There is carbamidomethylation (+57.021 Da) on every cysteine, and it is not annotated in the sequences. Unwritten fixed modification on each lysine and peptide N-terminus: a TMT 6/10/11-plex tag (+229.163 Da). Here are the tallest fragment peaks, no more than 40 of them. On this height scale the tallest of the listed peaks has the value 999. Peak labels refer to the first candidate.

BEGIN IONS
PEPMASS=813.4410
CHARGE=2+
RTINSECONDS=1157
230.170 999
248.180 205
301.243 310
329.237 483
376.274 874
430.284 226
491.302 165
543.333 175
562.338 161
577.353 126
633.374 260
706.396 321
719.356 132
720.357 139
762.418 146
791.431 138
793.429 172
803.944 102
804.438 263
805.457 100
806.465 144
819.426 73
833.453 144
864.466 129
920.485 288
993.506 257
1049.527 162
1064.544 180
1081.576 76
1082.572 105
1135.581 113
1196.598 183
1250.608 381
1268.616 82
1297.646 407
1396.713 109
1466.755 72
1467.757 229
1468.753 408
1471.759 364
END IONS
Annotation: [(376.274, "y1"), (491.302, "y2"), (562.338, "y3"), (633.374, "y4"), (762.418, "y5"), (833.453, "y6"), (920.485, "y7"), (1049.527, "y8"), (1196.598, "y9"), (1297.646, "y10"), (329.237, "b1"), (430.284, "b2"), (577.353, "b3"), (706.396, "b4"), (793.429, "b5"), (864.466, "b6"), (993.506, "b7"), (1064.544, "b8"), (1135.581, "b9"), (1250.608, "b10"), (301.243, "a1"), (804.438, "precursor-H2O^2"), (230.170, "intact tag")]
Proposed peptide: VTFESAEAADK [secure]
Modified residues: only the fixed ones
Formula: C66[13C]8H118N14[15N]2O24
Calculated monoisotopic mass: 1624.8714 Da
Share of listed intensity explained: 72%
Bond coverage: 10 of 10
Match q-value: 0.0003
Source protein: Nucleoporin NUP53 (NUP53, G0S156)
Measured neutral mass: 1624.867 Da
Order not fixed by the main ion series: none

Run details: The biological source of the sample is Thermochaetoides thermophila. The digesting enzyme was trypsin. Which instrument and fragmentation? Q Exactive Plus and HCD.